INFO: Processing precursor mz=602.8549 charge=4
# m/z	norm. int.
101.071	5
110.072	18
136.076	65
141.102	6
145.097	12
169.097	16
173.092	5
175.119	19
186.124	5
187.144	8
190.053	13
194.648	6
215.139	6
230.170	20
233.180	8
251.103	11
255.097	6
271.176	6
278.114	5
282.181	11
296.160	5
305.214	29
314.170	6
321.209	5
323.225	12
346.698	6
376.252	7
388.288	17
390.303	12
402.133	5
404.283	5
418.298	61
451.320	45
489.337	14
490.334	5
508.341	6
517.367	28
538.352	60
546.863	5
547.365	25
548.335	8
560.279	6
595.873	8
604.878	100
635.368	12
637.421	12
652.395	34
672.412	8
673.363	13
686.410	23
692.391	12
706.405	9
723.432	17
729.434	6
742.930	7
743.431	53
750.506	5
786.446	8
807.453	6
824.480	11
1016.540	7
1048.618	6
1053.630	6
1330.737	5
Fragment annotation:
451.320 → y1
538.352 → y2
652.395 → y3
723.432 → y4
824.480 → y5
418.298 → b1
517.367 → b2
547.365 → b5^2
604.878 → b6^2
686.410 → b7^2
743.431 → b8^2
635.368 → y3-17
706.405 → y4-17
807.453 → y5-17
595.873 → b6-18^2
390.303 → a1
145.097 → internal TA-28
173.092 → internal TA
278.114 → internal YN
490.334 → internal GK[TMTpro]
548.335 → internal K[TMTpro]D
692.391 → internal SGK[TMTpro]D
136.076 → imm. Y
305.214 → tag ion
Interpretation: [TMTpro]-IVSGK[TMTpro]DYNVTANSK[TMTpro], probability 99%
Bonds covered: 11 of 13 | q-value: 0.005 | Protein match: L-lactate dehydrogenase A chain (LDHA, P00338) | Location: 77-90 | Taxon: Homo sapiens | Observed mass: 2407.390 Da

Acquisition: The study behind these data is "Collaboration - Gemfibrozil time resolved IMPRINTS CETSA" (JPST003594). The sample was taken from Homo sapiens. Conditions of this sample: strain: PC3; fraction: 18. The protein sample was treated with trypsin for digestion. Spectra were acquired by HCD fragmentation; the instrument was Q Exactive.